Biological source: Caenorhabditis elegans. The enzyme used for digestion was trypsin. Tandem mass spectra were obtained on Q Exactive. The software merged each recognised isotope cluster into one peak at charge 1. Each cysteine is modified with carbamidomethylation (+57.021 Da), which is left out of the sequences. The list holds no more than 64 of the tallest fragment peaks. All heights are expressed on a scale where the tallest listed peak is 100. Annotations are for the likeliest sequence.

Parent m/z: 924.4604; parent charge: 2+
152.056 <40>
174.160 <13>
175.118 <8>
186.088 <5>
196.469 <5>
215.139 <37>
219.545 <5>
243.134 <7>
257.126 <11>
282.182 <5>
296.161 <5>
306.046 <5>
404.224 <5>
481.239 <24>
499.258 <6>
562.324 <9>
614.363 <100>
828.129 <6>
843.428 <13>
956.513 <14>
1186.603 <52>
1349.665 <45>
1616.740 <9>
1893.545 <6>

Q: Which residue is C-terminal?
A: R, arginine.

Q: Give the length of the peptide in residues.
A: Residue count: 16.

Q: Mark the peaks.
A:
* 175.118 = y1
* 186.088 = internal AN
* 215.139 = a2
* 243.134 = b2
* 257.126 = internal ANA
* 296.161 = b3-H2O
* 404.224 = y3
* 481.239 = b5-H2O
* 614.363 = y5
* 843.428 = y7
* 956.513 = y8
* 1186.603 = y10
* 1349.665 = y11

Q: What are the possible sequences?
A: EIANAYTELNDPITQR - 0.99

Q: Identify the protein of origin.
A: Lysine--tRNA ligase (kars-1, Q22099), residues 474 to 489.

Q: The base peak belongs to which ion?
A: You are looking at y5 at m/z 614.363, which corresponds to the last 5 residues (PITQR), charge 1+.